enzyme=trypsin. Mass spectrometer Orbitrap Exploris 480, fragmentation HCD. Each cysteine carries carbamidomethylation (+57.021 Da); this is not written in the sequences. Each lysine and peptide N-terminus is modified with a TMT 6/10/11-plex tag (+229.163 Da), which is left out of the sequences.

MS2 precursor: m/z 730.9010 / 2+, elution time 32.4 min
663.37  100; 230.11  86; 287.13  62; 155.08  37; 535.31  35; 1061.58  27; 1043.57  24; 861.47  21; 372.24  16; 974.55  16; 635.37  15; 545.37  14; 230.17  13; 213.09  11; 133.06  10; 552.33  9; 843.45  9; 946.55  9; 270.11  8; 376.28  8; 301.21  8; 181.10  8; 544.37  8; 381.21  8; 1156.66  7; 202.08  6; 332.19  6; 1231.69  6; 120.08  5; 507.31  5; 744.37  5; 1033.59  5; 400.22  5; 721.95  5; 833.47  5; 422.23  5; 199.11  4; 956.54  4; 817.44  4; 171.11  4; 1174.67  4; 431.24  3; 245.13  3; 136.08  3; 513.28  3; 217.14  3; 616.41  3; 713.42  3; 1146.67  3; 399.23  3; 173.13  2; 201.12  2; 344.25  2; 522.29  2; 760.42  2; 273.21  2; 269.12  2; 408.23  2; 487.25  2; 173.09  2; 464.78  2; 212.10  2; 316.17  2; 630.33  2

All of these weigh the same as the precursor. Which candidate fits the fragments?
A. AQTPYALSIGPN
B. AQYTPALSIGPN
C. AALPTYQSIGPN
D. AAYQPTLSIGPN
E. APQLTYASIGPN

D fits best.

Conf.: 99%
Peak labels:
y1 133.06
Y immonium 136.08
internal GP 155.08
internal IG 171.11
internal LS-CO 173.13
internal PT-H2O 181.10
internal PT 199.11
internal LS 201.12
y2-H2O 212.10
y2-NH3 213.09
y2 230.11
intact tag 230.17
y3-H2O 269.12
y3-NH3 270.11
a1 273.21
y3 287.13
b1 301.21
a2 344.25
b2 372.24
internal PTLS 399.23
y4 400.22
y5 487.25
a3 507.31
b3 535.31
a4 635.37
b4 663.37
b5 760.42
a6 833.47
b6-H2O 843.45
b6 861.47
a7 946.55
b7-H2O 956.54
b7 974.55
a8 1033.59
b8-H2O 1043.57
b8 1061.58
a9 1146.67
b9-H2O 1156.66
b9 1174.67
b10 1231.69